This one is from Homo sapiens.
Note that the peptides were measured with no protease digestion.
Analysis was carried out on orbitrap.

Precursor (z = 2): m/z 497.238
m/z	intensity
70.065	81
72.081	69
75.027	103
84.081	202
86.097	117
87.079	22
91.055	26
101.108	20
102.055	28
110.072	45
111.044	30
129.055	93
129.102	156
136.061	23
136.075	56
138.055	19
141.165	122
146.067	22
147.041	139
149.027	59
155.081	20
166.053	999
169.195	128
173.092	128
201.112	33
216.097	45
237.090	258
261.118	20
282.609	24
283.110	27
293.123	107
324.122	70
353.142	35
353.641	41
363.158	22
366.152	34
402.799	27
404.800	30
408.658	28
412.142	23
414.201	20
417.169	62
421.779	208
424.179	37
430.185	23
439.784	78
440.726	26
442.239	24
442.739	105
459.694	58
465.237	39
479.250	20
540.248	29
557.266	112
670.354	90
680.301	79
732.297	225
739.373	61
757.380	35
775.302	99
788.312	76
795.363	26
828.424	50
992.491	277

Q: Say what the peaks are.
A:
y1	166.053
y2	237.090
y3	324.122
b4	442.239
b5	557.266
b6	670.354
b7	757.380
b8	828.424
y1-CH4SO	102.055
y2-CH4SO	173.092
b5-NH3	540.248
b7-H2O	739.373
a1	101.108
parent-CH4SO 2+	465.237
int NADI	414.201
imm(K-NH3)	84.081
imm(L/I)	86.097

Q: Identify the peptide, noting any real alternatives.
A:
#1 KQNADISAM(+15.99) - almost certain

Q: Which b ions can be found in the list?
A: b4, b5, b6, b7 and b8.

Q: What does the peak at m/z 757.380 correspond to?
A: The identity of the m/z 757.380 peak is b7: the first 7 residues (KQNADIS), charge 1+.